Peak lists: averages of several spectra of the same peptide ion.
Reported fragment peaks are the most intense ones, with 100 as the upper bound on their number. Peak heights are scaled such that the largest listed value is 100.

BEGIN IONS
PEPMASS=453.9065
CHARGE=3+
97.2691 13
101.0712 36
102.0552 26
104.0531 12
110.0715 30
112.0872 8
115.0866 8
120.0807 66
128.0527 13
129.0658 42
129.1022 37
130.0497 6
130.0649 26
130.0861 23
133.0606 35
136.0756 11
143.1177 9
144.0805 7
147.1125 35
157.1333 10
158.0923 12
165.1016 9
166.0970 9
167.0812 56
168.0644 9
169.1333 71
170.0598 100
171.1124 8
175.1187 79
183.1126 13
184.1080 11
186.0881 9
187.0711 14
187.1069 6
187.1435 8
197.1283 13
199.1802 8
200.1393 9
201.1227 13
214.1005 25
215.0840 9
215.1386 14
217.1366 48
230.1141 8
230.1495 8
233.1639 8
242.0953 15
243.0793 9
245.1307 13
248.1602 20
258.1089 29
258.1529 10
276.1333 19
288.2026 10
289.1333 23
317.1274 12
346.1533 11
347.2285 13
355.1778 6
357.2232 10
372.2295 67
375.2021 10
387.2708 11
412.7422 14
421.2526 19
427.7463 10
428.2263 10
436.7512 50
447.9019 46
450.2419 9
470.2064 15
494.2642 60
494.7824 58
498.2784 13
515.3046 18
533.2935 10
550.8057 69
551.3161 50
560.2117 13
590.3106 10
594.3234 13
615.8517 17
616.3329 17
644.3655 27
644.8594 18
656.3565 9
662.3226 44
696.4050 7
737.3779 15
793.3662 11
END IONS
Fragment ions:
* 101.0712 = a1
* 102.0552 = immonium E
* 104.0531 = immonium M
* 112.0872 = immonium R-NH3
* 158.0923 = y1-NH3
* 175.1187 = y1
* 242.0953 = b2-H2O
* 243.0793 = b2-NH3
* 288.2026 = y2
* 355.1778 = b3-H2O
* 372.2295 = y6(2+)
* 387.2708 = y3
* 427.7463 = y7-H2O(2+)
* 436.7512 = y7(2+)
* 447.9019 = precursor-H2O(3+)
* 470.2064 = b4-H2O
* 494.2642 = y8(2+)
* 550.8057 = y9(2+)
* 551.3161 = y9(2+) 13C
Best candidate: QMLDEAREVIR
Est. probability: 0.99
Competing matches: none close
Modifications: none
Formula: C56H98N18O19S
Calculated monoisotopic mass: 1358.6976 Da
Matched intensity: 30%
Bonds covered: 7 of 10
Residues the ladder does not order: Q1-M2, A6-E8

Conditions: Organism(s): Escherichia coli. Fragmentation type: HCD.